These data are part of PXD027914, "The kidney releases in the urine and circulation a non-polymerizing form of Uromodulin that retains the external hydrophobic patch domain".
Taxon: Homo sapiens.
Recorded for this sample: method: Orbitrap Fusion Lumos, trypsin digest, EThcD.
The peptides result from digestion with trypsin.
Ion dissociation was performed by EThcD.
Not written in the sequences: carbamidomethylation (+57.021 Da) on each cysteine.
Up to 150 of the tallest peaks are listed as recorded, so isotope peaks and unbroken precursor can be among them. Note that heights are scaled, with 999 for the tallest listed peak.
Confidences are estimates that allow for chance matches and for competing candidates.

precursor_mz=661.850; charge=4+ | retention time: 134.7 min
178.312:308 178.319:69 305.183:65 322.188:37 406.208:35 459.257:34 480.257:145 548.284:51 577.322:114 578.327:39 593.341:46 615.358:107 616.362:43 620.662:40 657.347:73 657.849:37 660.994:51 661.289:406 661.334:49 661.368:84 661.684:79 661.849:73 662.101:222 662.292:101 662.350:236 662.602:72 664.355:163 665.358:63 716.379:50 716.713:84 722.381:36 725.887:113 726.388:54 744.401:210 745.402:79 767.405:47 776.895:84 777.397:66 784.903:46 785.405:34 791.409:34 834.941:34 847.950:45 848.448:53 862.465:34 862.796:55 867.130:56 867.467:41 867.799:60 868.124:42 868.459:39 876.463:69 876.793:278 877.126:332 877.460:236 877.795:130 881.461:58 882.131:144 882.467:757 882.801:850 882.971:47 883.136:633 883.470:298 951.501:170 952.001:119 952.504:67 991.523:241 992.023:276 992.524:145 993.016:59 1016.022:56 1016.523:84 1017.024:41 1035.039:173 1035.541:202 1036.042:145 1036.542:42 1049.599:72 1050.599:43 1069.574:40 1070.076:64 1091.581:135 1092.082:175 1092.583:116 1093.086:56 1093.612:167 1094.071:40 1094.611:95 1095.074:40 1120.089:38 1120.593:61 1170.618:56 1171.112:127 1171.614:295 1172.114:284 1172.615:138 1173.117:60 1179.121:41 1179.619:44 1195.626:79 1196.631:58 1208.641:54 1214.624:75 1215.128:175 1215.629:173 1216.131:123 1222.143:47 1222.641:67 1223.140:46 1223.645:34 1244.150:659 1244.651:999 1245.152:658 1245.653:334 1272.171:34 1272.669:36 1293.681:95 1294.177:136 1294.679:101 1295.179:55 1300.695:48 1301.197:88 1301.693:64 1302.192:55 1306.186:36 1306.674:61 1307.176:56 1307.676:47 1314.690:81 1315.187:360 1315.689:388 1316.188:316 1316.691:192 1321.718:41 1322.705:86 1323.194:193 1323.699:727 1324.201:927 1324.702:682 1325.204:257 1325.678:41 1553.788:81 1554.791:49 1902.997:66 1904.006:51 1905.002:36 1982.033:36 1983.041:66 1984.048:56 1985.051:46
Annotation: 322.188 = y2 | 480.257 = y4 | 593.341 = y5 | 767.405 = y7 | 784.903 = y14++ | 1179.121 = y21++ | 577.322 = z5 | 664.355 = z6 | 951.501 = z9 | 1195.626 = z11 | 776.895 = z14++ | 1016.022 = z18++ | 1094.071 = z19++ | 1171.112 = z21++ | 1214.624 = z22++ | 722.381 = b20+++ | 305.183 = c3 | 459.257 = c5 | 615.358 = c6 | 744.401 = c7 | 1093.612 = c10 | 1208.641 = c11 | 725.887 = c13++ | 791.409 = c14++ | 847.950 = c15++ | 1982.033 = c18 | 991.523 = c18++ | 1035.039 = c19++ | 1091.581 = c20++ | 1120.089 = c21++ | 1170.618 = c22++ | 1244.150 = c23++ | 406.208 = y3-NH3 | 578.327 = z5+H | 665.358 = z6+H | 952.504 = z9+H | 1196.631 = z11+H | 1325.678 = z12+H | 1553.788 = z14+H | 1902.997 = z17+H | 657.347 = prec-H2O++++ | 661.849 = prec++++ | 882.131 = prec+++ | 616.362 = c6 isotope | 662.101 = prec++++ isotope | 662.350 = prec++++ 2nd isotope | 662.602 = prec++++ 3rd isotope | 726.388 = c13++ isotope | 745.402 = c7 isotope | 777.397 = z14++ isotope | 785.405 = y14++ isotope | 848.448 = c15++ isotope | 992.023 = c18++ isotope | 992.524 = c18++ 2nd isotope | 1016.523 = z18++ isotope | 1017.024 = z18++ 2nd isotope | 1035.541 = c19++ isotope | 1036.042 = c19++ 2nd isotope | 1036.542 = c19++ 3rd isotope | 1092.082 = c20++ isotope | 1092.583 = c20++ 2nd isotope | 1093.086 = c20++ 3rd isotope | 1094.611 = c10 isotope | 1120.593 = c21++ isotope | 1171.614 = z21++ isotope | 1172.114 = z21++ 2nd isotope | 1172.615 = z21++ 3rd isotope | 1179.619 = y21++ isotope | 1215.128 = z22++ isotope | 1215.629 = z22++ 2nd isotope | 1216.131 = z22++ 3rd isotope | 1244.651 = c23++ isotope | 1245.152 = c23++ 2nd isotope | 1245.653 = c23++ 3rd isotope | 1554.791 = z14+H isotope | 1904.006 = z17+H isotope | 1905.002 = z17+H 2nd isotope | 1983.041 = c18 isotope | 1984.048 = c18 2nd isotope | 1985.051 = c18 3rd isotope
Candidate: SLSGPREHIVDLEMLTVSSIGTFR, 99%
Mods: none
Calculated monoisotopic mass: 2643.3690 Da
Share of listed intensity explained: 47%
Protein's organism: Homo sapiens